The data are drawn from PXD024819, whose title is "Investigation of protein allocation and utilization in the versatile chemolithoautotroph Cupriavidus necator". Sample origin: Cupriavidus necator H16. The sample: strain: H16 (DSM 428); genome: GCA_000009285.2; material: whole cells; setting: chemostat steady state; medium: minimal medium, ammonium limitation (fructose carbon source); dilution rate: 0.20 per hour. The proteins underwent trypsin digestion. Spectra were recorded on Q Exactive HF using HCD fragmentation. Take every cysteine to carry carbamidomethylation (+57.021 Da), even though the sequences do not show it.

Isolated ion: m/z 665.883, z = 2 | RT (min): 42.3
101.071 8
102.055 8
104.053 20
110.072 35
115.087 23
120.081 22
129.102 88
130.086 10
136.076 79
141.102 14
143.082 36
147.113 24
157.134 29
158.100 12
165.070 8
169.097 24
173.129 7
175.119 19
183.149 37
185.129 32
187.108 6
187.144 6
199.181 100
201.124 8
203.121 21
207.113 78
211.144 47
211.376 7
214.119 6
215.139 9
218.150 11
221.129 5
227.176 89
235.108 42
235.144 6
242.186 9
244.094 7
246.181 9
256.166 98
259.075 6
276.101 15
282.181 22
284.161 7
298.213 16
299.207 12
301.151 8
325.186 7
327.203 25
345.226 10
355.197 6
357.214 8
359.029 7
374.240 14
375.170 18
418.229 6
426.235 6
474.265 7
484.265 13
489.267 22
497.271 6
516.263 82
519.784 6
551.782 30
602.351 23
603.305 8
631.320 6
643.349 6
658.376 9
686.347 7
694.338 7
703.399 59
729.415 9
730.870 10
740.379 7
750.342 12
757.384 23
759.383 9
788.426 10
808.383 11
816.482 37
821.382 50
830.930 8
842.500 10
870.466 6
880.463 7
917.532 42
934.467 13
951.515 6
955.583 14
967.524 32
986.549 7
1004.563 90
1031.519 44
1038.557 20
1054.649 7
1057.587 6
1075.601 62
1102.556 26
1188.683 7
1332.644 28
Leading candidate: AALASTLTLDQVK - almost certain, 99%
Mods: none
Chemical formula: C58H103N15O20
Monoisotopic mass: 1329.7504 Da
Intensity explained: 34%
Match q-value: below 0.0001
Protein: Intracellular protease/amidase (H16_B2498, Q0JY94)
Protein's organism: Cupriavidus necator
Neutral mass: 1329.751 Da
Fragment annotation:
101.071: imm Q
115.087: a2+
129.102: y1-H2O+
130.086: y1-NH3+
143.082: b2+
147.113: y1+
246.181: y2+
256.166: b3+
299.207: a4+
327.203: b4+
357.214: y3-NH3+
374.240: y3+
489.267: y4+
497.271: b6-H2O+
602.351: y5+
703.399: y6+
729.415: b8+
816.482: y7+
842.500: b9+
917.532: y8+
986.549: y9-H2O+
1004.563: y9+
1057.587: y10-H2O+
1075.601: y10+
1188.683: y11+
Likely also present: LIAPIAM(ox)EEGLR, 2+, precursor 664.87. Ions: y1+ 175.119, b2+ 227.176, b3+ 298.213, y3+ 345.226, y4+ 474.265, y6+ 750.342, y7+ 821.382, y8+ 934.467, y9+ 1031.519, y10+ 1102.556